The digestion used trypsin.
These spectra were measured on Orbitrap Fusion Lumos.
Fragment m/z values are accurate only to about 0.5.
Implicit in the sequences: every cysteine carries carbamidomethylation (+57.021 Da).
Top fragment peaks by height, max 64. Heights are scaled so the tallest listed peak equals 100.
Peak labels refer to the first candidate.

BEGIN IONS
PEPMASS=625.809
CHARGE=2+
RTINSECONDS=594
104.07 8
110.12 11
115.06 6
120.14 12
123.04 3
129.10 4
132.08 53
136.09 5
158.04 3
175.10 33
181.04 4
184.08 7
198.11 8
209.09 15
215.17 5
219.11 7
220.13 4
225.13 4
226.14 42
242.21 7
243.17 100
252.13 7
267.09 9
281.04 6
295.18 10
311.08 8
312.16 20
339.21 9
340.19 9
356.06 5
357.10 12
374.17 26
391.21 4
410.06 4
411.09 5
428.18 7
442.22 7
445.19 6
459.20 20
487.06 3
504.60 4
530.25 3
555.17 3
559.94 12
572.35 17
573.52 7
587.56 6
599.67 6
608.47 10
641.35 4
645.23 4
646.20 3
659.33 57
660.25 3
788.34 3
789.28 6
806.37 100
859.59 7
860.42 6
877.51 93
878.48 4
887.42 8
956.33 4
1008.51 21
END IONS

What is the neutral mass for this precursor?
Take the m/z, subtract 1.00728, multiply what remains by 2, and you get 1249.603 Da.

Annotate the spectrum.
175.10 = y1 +R | 312.16 = y2 +H | 459.20 = y3 +F | 572.35 = y4 +L | 659.33 = y5 +S | 806.37 = y6 +F | 877.51 = y7 +A | 1008.51 = y8 +M | 243.17 = b2 +NQ | 374.17 = b3 +M | 445.19 = b4 +A | 158.04 = y1-NH3 | 295.18 = y2-NH3 | 442.22 = y3-NH3 | 641.35 = y5-H2O | 788.34 = y6-H2O | 559.94 = y9-H2O^2 | 225.13 = b2-H2O | 226.14 = b2-NH3 | 356.06 = b3-H2O | 357.10 = b3-NH3 | 428.18 = b4-NH3 | 215.17 = a2 | 104.07 = immonium M | 110.12 = immonium H | 120.14 = immonium F | 573.52 = y4 M+1 | 660.25 = y5 M+1 | 878.48 = y7 M+1

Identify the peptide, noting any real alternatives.
* NQMAFSLFHR, probability 99%

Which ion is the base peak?
For m/z 243.17, the assignment is b2: the first 2 residues (NQ), charge 1+.